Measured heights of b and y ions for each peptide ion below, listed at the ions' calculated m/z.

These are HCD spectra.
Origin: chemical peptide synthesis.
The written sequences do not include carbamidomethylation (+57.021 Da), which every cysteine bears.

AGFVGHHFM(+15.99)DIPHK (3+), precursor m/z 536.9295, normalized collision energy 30
617.793 [999] (y(10)^2)
667.327 [773] (y(11)^2)
276.134 [519] (b(3))
381.224 [353] (y(3))
769.372 [313] (y(13)^2)
740.861 [308] (y(12)^2)
520.753 [229] (y(8)^2)
147.113 [221] (y(1))
589.282 [192] (y(9)^2)
129.066 [161] (b(2))
494.309 [129] (y(4))
558.240 [117] (b(10)^2)
731.838 [115] (b(13)^2)
284.172 [77] (y(2))
452.223 [65] (y(7)^2)
903.439 [65] (y(7))
1040.498 [63] (y(8))
375.203 [60] (b(4))
614.782 [56] (b(11)^2)
756.371 [51] (y(6))
706.342 [48] (b(7))
663.308 [46] (b(12)^2)
1228.557 [38] (b(11))
569.283 [37] (b(6))
427.209 [35] (b(8)^2)
500.727 [26] (b(9)^2)
432.224 [21] (b(5))
1115.473 [17] (b(10))
353.675 [11] (b(7)^2)
378.689 [6] (y(6)^2)

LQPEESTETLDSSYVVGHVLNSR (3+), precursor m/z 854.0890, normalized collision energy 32
1160.059 [999] (y(21)^2)
782.427 [953] (y(7))
881.495 [741] (y(8))
242.150 [678] (b(2))
980.564 [347] (y(9))
725.405 [329] (y(6))
489.278 [307] (y(4))
1317.691 [298] (y(12))
982.490 [297] (y(18)^2)
823.928 [286] (y(15)^2)
1143.627 [258] (y(10))
1047.011 [248] (y(19)^2)
1230.659 [241] (y(11))
588.346 [240] (y(5))
888.450 [236] (y(16)^2)
938.974 [187] (y(17)^2)
339.203 [167] (b(3))
773.405 [112] (y(14)^2)
175.119 [108] (y(1))
1545.802 [105] (y(14))
716.863 [92] (y(13)^2)
391.717 [78] (y(7)^2)
1111.532 [76] (y(20)^2)
376.194 [76] (y(3))
363.206 [76] (y(6)^2)
659.349 [59] (y(12)^2)

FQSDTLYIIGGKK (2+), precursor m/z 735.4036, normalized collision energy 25
1194.673 [999] (y(11))
276.134 [597] (b(2))
778.482 [209] (y(7))
389.251 [193] (y(4))
1107.641 [152] (y(10))
502.335 [137] (y(5))
992.614 [136] (y(9))
615.419 [105] (y(6))
597.840 [98] (y(11)^2)
661.869 [96] (y(12)^2)
891.566 [95] (y(8))
363.166 [67] (b(3))
478.193 [58] (b(4))
147.113 [42] (y(1))
968.472 [38] (b(8))
692.325 [33] (b(6))
579.241 [27] (b(5))
1081.556 [26] (b(9))
332.229 [25] (y(3))
855.388 [24] (b(7))
1323.694 [13] (b(12))
275.208 [12] (y(2))
1322.731 [9] (y(12))
496.811 [8] (y(9)^2)